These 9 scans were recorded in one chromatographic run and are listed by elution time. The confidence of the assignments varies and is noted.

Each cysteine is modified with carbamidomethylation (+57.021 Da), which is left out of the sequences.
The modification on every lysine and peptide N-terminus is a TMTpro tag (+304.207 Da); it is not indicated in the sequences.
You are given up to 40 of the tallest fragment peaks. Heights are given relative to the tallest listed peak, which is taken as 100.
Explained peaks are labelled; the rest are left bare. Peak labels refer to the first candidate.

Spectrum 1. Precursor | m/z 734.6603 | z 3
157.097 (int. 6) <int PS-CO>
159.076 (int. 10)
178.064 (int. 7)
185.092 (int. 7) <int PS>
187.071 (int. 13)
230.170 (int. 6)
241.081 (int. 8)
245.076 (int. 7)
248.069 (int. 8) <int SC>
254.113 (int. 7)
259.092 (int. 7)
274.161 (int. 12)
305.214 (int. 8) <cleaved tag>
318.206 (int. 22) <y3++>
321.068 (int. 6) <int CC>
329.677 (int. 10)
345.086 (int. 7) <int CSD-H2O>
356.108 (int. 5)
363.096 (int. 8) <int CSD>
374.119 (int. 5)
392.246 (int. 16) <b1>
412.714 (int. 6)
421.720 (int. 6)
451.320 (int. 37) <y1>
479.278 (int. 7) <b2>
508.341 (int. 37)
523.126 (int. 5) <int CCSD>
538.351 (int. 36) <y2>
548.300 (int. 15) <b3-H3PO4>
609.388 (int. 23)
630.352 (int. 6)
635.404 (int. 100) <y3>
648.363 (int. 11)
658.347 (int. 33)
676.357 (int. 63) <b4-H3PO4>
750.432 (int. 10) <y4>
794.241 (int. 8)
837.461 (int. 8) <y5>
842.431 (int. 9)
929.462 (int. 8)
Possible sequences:
  SSS[Phospho]QPSSCCSDPSK | fairly high, 85%
  SSSQPS[Phospho]SCCSDPSK | very low, 5%
  SSSQPSS[Phospho]CCSDPSK | very low, 5%
PTMs: phosphorylation on S3
Organism: Homo sapiens

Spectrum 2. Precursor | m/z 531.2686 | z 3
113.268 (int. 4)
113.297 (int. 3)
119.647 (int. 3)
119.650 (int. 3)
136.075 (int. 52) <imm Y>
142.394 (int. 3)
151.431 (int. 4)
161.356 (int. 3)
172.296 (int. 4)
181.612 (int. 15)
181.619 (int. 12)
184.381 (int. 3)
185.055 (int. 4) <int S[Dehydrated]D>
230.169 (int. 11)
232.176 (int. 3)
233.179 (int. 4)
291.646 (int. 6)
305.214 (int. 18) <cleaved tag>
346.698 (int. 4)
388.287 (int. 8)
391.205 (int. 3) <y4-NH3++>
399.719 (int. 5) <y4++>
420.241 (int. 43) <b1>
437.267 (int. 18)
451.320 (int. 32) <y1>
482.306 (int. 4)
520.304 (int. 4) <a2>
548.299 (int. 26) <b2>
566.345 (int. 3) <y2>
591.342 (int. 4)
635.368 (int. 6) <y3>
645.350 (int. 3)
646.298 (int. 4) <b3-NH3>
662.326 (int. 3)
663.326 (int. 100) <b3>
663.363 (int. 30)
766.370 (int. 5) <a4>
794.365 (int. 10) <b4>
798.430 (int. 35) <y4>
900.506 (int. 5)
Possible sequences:
  DQDMYS[Dehydrated]DK | fairly high, 90%
PTMs: dehydration on S6
Organism: Homo sapiens

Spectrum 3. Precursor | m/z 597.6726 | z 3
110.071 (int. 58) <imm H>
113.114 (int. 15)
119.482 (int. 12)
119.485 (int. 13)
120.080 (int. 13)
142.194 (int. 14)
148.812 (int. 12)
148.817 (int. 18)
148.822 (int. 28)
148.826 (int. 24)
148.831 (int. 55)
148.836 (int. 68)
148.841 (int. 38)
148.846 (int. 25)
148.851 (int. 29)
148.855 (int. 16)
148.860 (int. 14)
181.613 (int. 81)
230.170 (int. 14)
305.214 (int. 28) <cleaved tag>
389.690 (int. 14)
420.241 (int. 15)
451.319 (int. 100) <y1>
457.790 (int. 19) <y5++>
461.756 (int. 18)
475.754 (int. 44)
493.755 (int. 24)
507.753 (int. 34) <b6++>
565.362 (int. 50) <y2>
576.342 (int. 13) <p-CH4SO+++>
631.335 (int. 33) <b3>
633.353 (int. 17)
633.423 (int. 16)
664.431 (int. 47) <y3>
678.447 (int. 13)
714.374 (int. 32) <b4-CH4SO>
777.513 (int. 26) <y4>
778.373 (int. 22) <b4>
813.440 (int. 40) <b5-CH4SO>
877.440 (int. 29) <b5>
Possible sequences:
  S[Dehydrated]QEM[Oxidation]VHLVNK | medium, 80%
  SQE[Dehydrated]M[Oxidation]VHLVNK | very low, 10%
Organism: Homo sapiens

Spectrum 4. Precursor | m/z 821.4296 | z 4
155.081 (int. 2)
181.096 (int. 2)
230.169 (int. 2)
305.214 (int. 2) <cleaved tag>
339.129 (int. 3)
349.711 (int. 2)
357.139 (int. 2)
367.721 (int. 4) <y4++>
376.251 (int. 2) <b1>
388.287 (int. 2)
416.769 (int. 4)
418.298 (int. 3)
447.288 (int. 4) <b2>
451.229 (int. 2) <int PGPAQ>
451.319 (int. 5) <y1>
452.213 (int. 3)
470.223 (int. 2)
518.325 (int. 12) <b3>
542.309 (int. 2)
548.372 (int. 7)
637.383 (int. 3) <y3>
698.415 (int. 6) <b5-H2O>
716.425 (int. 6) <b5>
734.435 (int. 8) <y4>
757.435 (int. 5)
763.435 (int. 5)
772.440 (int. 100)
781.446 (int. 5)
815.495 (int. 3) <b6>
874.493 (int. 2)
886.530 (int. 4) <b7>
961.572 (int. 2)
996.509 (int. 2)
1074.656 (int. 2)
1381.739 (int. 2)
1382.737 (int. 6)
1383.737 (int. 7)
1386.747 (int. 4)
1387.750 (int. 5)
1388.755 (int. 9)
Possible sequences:
  AAAPTVAPGPAQPGHVS[Phospho]PTPATTSPGEK | very low, 30%
  AAAPTVAPGPAQPGHVSPTPATTS[Phospho]PGEK | very low, 30%
  AAAPTVAPGPAQPGHVSPT[Phospho]PATTSPGEK | very low, 15%
  AAAPTVAPGPAQPGHVSPTPAT[Phospho]TSPGEK | very low, 5%
  anything else | very low, 20%
Organism: Homo sapiens

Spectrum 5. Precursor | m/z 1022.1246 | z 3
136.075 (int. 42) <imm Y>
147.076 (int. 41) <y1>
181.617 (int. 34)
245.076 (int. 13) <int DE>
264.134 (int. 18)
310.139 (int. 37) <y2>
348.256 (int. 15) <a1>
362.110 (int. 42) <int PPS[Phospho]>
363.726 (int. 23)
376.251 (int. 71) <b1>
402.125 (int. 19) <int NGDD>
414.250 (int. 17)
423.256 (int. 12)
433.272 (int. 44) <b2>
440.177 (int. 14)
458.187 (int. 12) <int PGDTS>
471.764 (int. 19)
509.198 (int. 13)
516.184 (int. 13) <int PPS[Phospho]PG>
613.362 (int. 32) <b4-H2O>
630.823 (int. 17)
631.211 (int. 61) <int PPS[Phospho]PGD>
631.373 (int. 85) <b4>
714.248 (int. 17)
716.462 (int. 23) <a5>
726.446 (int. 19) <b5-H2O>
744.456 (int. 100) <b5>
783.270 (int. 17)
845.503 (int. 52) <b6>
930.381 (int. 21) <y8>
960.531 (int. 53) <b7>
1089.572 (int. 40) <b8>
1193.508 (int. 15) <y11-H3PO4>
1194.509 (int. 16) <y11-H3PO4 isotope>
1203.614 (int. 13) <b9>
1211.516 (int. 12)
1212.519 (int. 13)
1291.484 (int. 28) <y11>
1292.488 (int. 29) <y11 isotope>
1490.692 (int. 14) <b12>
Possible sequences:
  AGPTLTDENGDDLGLPPS[Phospho]PGDTSYYQ | fairly high, 95%
PTMs: phosphorylation on S18
Organism: Homo sapiens
Termini: one end was not made by the enzyme

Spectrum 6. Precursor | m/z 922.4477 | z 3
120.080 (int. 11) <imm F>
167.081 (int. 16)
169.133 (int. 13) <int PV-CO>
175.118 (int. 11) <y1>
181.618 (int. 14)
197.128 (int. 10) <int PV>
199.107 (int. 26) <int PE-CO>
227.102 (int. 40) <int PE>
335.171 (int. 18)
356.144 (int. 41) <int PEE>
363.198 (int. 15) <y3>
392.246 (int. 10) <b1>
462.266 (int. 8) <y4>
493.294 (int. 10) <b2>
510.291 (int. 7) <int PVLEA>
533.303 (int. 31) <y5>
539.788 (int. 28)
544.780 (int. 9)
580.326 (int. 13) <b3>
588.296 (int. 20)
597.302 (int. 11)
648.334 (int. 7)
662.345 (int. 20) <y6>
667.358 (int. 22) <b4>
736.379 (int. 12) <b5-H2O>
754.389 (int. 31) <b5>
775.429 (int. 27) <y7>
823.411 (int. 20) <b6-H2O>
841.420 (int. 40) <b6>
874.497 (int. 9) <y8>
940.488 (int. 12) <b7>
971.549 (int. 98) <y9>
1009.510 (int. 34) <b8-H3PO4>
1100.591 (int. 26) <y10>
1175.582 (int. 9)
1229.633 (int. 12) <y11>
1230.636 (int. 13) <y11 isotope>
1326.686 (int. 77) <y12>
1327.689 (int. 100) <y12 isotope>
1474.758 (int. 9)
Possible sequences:
  STSSSSVS[Phospho]PSFPEEPVLEAVSTR via the M+1 peak | fairly high, 95%
  STSSSSVSPS[Phospho]FPEEPVLEAVSTR via the M+1 peak | very low, 5%
PTMs: phosphorylation on S8
Organism: Homo sapiens

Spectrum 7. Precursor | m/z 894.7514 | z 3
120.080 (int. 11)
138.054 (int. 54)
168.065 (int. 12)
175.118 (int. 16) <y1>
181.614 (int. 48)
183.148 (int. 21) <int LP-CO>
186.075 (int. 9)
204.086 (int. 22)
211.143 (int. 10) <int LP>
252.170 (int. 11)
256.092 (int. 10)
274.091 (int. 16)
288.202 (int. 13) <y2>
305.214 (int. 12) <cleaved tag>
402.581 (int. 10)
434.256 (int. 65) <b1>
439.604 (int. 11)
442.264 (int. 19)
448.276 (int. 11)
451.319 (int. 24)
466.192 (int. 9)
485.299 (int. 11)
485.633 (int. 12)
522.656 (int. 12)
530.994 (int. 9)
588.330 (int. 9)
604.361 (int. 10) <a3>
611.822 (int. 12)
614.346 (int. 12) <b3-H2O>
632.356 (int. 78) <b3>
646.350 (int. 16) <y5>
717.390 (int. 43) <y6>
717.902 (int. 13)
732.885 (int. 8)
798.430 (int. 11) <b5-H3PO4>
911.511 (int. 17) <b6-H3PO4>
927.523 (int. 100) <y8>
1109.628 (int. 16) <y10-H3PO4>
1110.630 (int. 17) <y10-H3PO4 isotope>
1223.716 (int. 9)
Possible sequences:
  EPTPS[Phospho]IAS[Phospho]DIS[Phospho]LPIATQELR | fairly high, 85%
  anything else | very low, 15%
PTMs: phosphorylation on S5, phosphorylation on S8 and phosphorylation on S11
Organism: Homo sapiens

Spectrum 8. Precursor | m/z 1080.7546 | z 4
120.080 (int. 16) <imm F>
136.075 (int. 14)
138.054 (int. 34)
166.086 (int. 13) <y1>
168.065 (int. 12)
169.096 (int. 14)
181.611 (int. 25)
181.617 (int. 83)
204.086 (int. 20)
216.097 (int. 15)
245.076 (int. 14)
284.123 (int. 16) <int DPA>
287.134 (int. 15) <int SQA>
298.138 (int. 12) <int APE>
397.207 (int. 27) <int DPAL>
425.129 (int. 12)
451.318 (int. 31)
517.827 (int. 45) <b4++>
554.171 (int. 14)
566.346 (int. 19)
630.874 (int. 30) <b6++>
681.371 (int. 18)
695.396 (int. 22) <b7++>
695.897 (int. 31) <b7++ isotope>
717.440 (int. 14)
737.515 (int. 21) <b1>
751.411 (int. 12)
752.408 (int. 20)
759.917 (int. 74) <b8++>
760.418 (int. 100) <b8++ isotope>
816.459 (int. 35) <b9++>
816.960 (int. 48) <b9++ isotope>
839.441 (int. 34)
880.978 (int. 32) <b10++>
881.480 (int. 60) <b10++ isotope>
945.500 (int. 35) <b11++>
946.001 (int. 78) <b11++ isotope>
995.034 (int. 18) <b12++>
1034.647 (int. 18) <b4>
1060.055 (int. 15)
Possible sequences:
  KAPEPEEEIEEVEESEDEGEDPALDS[Phospho]LSQAIAF | very low, 30%
  KAPEPEEEIEEVEESEDEGEDPALDSLS[Phospho]QAIAF | very low, 30%
  KAPEPEEEIEEVEES[Phospho]EDEGEDPALDSLSQAIAF | very low, 30%
Organism: Homo sapiens

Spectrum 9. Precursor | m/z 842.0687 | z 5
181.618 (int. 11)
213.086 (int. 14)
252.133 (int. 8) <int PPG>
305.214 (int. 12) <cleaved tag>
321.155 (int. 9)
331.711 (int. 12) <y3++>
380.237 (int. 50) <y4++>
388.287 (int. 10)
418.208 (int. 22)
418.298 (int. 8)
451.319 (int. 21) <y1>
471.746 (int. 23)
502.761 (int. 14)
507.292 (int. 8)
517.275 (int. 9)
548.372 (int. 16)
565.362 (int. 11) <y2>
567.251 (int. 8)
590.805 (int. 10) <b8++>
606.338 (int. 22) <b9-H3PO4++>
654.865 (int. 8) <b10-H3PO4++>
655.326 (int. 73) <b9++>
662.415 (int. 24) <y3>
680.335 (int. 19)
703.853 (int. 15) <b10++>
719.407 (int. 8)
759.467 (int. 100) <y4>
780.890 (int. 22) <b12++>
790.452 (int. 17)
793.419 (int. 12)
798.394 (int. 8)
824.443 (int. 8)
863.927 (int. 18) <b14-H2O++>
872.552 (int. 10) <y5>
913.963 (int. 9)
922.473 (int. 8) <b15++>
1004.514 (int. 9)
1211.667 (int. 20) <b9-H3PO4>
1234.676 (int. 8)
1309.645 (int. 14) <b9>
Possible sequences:
  RPES[Phospho]VGGLEPPGPSVIAAPPSGGGNILQTLVLPPNK via the M+2 peak | fairly high, 90%
PTMs: phosphorylation on S4
Organism: Homo sapiens

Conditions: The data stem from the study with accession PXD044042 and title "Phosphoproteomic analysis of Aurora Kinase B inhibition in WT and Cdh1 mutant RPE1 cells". The biological source of the sample is Homo sapiens. Experimental condition: strain: RPE1; material: cells; tmt mix: wild type and Cdh1 mutant, barasertib and untreated. The digestion used trypsin. Note that the data were acquired on Orbitrap Eclipse with HCD fragmentation.